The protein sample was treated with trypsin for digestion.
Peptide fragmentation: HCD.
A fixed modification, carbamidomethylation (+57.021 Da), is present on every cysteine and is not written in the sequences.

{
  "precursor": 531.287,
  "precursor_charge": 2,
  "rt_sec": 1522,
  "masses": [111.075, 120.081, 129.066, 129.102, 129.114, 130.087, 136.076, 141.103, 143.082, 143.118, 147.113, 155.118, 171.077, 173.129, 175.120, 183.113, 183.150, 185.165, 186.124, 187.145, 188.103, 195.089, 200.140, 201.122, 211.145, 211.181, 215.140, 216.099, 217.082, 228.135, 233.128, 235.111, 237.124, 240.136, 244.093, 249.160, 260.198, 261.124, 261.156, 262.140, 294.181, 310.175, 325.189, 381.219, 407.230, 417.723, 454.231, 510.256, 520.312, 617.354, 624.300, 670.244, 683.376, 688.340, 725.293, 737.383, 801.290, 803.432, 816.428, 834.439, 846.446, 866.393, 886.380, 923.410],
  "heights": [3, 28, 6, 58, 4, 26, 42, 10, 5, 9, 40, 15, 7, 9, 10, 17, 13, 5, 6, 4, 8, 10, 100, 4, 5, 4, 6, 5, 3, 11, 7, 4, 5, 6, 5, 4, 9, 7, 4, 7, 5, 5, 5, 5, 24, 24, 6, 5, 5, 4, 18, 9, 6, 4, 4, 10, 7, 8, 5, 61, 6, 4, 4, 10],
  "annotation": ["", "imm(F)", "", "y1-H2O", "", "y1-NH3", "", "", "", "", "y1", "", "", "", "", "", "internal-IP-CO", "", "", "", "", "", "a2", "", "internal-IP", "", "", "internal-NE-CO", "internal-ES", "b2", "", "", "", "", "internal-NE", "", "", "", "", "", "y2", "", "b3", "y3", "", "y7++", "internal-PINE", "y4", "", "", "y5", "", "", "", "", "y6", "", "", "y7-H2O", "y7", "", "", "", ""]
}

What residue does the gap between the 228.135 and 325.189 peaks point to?
The two peaks differ by 97.054; this matches proline (P), residue mass 97.053.

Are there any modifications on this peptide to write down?
Modifications to report: none.

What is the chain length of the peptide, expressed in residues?
It has 9 residues.

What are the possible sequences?
NIPINESFK (confidence 0.99)

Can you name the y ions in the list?
y1, y2, y3, y4, y5, y6 and y7.

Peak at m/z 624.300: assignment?
For m/z 624.300, the assignment is y5: the last 5 residues (NESFK), charge 1+.

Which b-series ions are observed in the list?
b2 and b3.